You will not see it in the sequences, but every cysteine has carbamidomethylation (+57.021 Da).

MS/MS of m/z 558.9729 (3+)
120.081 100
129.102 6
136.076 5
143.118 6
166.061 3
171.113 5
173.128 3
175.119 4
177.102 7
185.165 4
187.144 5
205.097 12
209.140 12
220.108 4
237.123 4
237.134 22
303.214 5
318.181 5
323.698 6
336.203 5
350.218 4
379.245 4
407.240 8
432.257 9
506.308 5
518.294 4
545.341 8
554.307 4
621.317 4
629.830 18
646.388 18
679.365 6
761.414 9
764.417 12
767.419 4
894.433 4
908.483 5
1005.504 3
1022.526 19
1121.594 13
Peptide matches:
- FGIVHVNFDTLERK | 99%
Molecular formula: C77H119N21O21
Calculated monoisotopic mass: 1673.8889 Da
Matched intensity: 87%
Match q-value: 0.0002
Observed mass: 1673.897 Da
Residues the ladder does not order: R13-K14
Identified fragments: 120.081 (imm F), 129.102 (y1-H2O), 143.118 (int(GI-CO)), 171.113 (int(GI)), 177.102 (a2), 205.097 (b2), 209.140 (int(VH-CO)), 237.134 (int(VH)), 303.214 (y2), 318.181 (b3), 323.698 (y5²⁺), 336.203 (int(VHV)), 350.218 (int(IVH)), 407.240 (int(GIVH)), 432.257 (y3), 545.341 (y4), 554.307 (b5), 621.317 (y10-NH3²⁺), 629.830 (y10²⁺), 646.388 (y5), 679.365 (y11²⁺), 761.414 (y6), 764.417 (y13²⁺), 767.419 (b7), 908.483 (y7), 1005.504 (y8-NH3), 1022.526 (y8), 1121.594 (y9)

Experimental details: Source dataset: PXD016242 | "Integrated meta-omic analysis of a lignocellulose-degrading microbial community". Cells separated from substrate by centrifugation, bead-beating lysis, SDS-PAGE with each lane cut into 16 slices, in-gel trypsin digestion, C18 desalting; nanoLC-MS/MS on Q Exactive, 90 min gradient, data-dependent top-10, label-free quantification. Recorded for this sample: organism: SEM1b microbial consortium (Ruminiclostridium thermocellum, Coprothermobacter proteolyticus, Methanothermobacter thermautotrophicus and others); material: cells from culture; medium: spruce cellulose medium; time: 23 h. Digestion was done with trypsin. Run on Q Exactive, fragmented with HCD.